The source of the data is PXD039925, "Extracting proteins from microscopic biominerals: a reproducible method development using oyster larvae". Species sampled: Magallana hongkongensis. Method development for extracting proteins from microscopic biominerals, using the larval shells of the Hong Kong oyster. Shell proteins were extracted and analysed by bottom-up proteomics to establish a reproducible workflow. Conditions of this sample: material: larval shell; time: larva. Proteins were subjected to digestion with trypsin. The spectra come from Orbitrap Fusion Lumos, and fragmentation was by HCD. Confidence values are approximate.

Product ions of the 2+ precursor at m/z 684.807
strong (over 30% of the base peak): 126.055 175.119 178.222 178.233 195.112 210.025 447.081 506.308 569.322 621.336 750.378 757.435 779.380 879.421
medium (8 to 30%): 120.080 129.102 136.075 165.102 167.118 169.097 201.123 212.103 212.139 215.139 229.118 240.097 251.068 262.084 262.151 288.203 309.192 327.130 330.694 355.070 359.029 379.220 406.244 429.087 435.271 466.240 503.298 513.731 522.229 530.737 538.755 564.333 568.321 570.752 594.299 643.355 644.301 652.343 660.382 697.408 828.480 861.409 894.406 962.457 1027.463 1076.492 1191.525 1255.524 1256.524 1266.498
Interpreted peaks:
175.119 → y1
288.203 → y2
435.271 → y3
506.308 → y4
621.336 → y5
750.378 → y6
879.421 → y7
513.731 → y8++
570.752 → y9++
1255.524 → y10
229.118 → b2
861.409 → y7-H2O
962.457 → y8-CH4SO
1076.492 → y9-CH4SO
538.755 → y9-CH4SO++
1191.525 → y10-CH4SO
201.123 → a2
120.080 → immonium F
1256.524 → y10 13C
Call: IDNM(+15.99)EEDAFLR (0.99)
Mods: oxidation on M4; Chemical formula: C57H89N15O22S; Theoretical neutral mass: 1367.6027 Da; Residues the ladder does not order: none